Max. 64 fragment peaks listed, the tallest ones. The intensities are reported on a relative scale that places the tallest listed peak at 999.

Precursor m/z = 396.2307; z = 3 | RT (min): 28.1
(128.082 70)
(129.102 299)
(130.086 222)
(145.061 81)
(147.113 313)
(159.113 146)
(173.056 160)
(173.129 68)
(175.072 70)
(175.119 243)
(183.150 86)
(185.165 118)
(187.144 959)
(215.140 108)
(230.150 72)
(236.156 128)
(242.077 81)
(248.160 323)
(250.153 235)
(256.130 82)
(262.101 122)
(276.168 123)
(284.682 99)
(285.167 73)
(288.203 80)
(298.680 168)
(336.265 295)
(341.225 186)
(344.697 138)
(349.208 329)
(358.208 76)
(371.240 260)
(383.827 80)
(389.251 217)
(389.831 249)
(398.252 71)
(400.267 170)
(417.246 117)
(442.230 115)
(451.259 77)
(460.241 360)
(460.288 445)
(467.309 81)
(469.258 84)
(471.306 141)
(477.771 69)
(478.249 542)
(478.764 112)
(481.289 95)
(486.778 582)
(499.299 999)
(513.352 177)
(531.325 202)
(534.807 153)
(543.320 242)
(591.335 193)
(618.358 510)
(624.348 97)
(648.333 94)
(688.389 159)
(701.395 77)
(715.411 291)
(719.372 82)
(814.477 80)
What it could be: {"TIRQPLETTK": "99%"}
Calculated monoisotopic mass: 1185.6717 Da | Mass error: -1.2 ppm | Matched intensity: 56% | Measured neutral mass: 1185.670 Da | Termini: one end was not made by the enzyme | Residues the ladder does not order: none
Matched peaks: 147.113 (y1), 248.160 (y2), 349.208 (y3), 478.249 (y4), 591.335 (y5), 688.389 (y6), 344.697 (y6^2), 486.778 (y8^2), 543.320 (y9^2), 215.140 (b2), 371.240 (b3), 499.299 (b4), 250.153 (b4^2), 298.680 (b5^2), 129.102 (y1-H2O), 130.086 (y1-NH3), 230.150 (y2-H2O), 460.241 (y4-H2O), 477.771 (y8-H2O^2), 534.807 (y9-NH3^2), 481.289 (b4-H2O), 187.144 (a2), 471.306 (a4), 285.167 (internal-RQ), 398.252 (internal-IRQ)

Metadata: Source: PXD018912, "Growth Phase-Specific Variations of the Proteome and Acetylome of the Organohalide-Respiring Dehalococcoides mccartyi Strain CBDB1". Sample from Dehalococcoides mccartyi CBDB1. Urea lysis with freeze/thaw and sonication, DTT/IAA, trypsin digestion, C18 desalting; acetyl-lysine peptides enriched with PTMScan antibody beads; nanoLC C18 100 min gradient, Orbitrap Fusion or Q Exactive HF, HCD data-dependent acquisition. The digestion used trypsin.